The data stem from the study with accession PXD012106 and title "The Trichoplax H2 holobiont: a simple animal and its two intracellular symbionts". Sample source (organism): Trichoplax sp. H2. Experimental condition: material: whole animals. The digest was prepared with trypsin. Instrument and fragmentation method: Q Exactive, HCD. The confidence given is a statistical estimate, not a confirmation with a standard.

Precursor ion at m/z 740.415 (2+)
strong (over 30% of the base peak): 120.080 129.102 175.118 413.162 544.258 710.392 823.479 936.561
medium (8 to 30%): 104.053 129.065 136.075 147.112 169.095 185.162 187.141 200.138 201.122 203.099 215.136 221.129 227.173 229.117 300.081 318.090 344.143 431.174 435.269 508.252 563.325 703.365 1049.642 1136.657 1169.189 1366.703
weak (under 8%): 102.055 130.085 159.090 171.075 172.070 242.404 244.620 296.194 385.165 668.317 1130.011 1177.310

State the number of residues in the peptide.
Length: 12 residues.

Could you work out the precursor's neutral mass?
1478.815 Da, found by subtracting 1.00728 from the m/z and multiplying the difference by 2.

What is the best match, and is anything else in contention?
LN[+0.9840]DSLLLFQFLR, probability 98%

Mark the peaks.
175.12 = y1 | 435.27 = y3 | 563.33 = y4 | 710.39 = y5 | 823.48 = y6 | 936.56 = y7 | 1049.64 = y8 | 229.12 = b2 | 344.14 = b3 | 431.17 = b4 | 544.26 = b5 | 413.16 = b4-H2O | 201.12 = a2 | 227.17 = LL internal | 300.08 = N[+0.9840]DS-H2O internal | 318.09 = N[+0.9840]DS internal | 120.08 = immonium F

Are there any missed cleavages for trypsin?
None present.

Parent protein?
SH3 domain-containing protein (TRIADDRAFT_59818, B3S6I6, Trichoplax adhaerens), residues 790 to 801.

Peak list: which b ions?
b2, b3, b4 and b5.

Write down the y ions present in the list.
y1, y3, y4, y5, y6, y7 and y8.